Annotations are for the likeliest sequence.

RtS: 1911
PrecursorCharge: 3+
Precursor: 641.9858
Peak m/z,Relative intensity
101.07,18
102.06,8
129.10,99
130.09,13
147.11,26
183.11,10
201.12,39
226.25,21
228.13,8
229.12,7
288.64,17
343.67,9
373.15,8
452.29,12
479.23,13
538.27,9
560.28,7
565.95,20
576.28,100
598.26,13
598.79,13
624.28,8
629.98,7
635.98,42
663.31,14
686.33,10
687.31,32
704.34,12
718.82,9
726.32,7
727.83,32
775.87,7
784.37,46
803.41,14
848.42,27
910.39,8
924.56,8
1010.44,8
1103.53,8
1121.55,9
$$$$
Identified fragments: y1 +K at 147.11, y5 at 479.23, y6 +P at 576.28, y6++ at 288.64, y7 +Q at 704.34, y8 +V at 803.41, y14++ at 663.31, y15++ +E at 727.83, y16++ +L at 784.37, y17++ +K at 848.42, y17+++ at 565.95, b2 +EV at 229.12, b11 at 1121.55, y1-H2O at 129.10, y1-NH3 at 130.09, y7-H2O at 686.33, y7-NH3 at 687.31, y7-H2O++ at 343.67, y15-H2O++ at 718.82, y16-NH3++ at 775.87, b4-H2O at 452.29, b11-H2O at 1103.53, a1 at 102.06, a2 at 201.12, precursor-H2O+++ at 635.98, internal VQ at 228.13, imm Q at 101.07
Assignment: EVKLEESGGGLVQPGGSMK, carrying a sodium ion in place of a proton (+21.982 Da) at an undetermined site
Estimated probability: 0.90
Lower-ranked matches: -
Precursor neutral mass: 1922.936 Da

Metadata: Organism: Homo sapiens. The study maps the distribution of big tau, a longer tau isoform containing exon 4a-long of MAPT, across human central and peripheral nervous tissues by mass spectrometry. These runs analyse tryptic digests of human spinal cord, sciatic nerve and brain tissue to confirm the big tau sequence. Experimental condition: material: spinal cord. Peptides were generated by digestion with trypsin. Measured on Orbitrap Exploris 480 (HCD).